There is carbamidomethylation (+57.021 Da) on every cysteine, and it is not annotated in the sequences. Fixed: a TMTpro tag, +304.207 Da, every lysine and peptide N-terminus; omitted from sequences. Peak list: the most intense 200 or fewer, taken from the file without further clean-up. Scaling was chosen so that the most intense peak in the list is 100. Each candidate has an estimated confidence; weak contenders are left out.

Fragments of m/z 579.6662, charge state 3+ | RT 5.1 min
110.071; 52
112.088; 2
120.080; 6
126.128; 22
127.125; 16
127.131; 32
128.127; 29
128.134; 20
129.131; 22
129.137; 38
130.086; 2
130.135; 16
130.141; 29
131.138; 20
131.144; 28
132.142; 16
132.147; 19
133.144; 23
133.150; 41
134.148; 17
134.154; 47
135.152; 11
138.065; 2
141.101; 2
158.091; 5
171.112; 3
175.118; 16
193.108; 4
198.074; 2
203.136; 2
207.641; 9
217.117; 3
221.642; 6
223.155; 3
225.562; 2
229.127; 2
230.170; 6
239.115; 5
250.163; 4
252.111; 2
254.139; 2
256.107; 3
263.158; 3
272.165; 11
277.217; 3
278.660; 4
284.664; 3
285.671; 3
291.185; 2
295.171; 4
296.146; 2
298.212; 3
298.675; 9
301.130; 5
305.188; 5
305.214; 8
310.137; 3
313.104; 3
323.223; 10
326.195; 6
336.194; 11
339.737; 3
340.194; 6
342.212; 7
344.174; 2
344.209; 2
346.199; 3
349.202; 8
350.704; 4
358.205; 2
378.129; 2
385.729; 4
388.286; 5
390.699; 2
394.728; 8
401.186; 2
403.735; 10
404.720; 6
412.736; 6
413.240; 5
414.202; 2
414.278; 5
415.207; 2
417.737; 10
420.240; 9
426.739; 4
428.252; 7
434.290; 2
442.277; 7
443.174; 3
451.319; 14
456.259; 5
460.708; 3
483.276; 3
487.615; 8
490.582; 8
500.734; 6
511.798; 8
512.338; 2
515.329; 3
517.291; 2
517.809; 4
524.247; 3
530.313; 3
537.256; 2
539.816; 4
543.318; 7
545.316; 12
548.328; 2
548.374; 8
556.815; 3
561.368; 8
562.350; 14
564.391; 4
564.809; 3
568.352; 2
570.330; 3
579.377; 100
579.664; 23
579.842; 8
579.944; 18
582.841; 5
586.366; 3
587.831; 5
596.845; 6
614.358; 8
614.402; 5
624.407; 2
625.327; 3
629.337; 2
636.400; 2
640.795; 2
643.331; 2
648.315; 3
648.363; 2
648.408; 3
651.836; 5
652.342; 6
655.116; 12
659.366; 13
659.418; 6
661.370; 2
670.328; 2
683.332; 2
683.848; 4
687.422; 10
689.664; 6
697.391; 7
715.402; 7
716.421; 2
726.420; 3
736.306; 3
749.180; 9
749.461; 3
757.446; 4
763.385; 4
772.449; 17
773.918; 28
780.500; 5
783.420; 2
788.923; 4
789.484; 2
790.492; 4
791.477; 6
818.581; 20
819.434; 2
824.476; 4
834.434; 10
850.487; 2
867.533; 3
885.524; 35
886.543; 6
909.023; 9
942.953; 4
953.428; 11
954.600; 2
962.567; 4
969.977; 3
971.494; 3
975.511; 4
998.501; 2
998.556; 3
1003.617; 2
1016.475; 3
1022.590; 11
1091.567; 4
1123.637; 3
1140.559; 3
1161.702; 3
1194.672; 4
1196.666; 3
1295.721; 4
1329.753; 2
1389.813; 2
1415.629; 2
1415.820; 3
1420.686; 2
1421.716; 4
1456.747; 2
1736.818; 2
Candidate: HTATHLLNWALR (very strong)
Modifications: only the fixed ones
Formula: C73[13C]7H126N22[15N]2O19
Calculated mass: 1735.9807 Da
Bond coverage: 9 of 11
Protein match: Alanine--tRNA ligase, mitochondrial (AARS2, Q5JTZ9)
Protein positions: 632-643
Organism: Homo sapiens
Precursor neutral mass: 1735.977 Da
Residues whose order the peaks leave open: W9-L11
Fragment annotation:
ion	m/z
Imm-H	110.071
Imm-R-NH3	112.088
tag reporter	126.128
tag reporter	127.125
tag reporter	127.131
tag reporter	128.127
tag reporter	128.134
tag reporter	129.131
tag reporter	129.137
tag reporter	130.135
tag reporter	130.141
tag reporter	131.138
tag reporter	131.144
tag reporter	132.142
tag reporter	132.147
tag reporter	133.144
tag reporter	133.150
tag reporter	134.148
tag reporter	134.154
tag reporter	135.152
y(1)-NH3	158.091
y(1)	175.118
b(1)^2	221.642
b(2)-H2O^2	263.158
b(2)^2	272.165
b(3)-H2O^2	298.675
whole tag	305.214
y(3)-NH3	342.212
b(4)-H2O^2	349.202
b(4)^2	358.205
a(1)	414.278
b(5)-H2O^2	417.737
b(5)^2	426.739
b(1)	442.277
b(6)^2	483.276
y(8)^2	511.798
a(2)	515.329
b(7)^2	539.816
b(2)	543.318
y(4)	545.316
precursor^3	579.664
a(3)	586.366
b(8)-H2O^2	587.831
b(8)^2	596.845
b(3)	614.358
y(11)^2	648.363
y(5)	659.366
b(4)-H2O	697.391
b(4)	715.402
y(6)	772.449
y(7)	885.524
y(8)	1022.590
y(9)	1123.637
y(10)	1194.672
y(11)	1295.721

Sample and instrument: The sample under study is from Homo sapiens. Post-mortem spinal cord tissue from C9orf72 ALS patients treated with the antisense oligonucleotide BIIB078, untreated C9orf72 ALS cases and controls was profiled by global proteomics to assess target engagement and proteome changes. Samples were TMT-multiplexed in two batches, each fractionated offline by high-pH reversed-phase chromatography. Digestion protease: trypsin. Instrument used: Orbitrap Astral. Fragmentation used: HCD.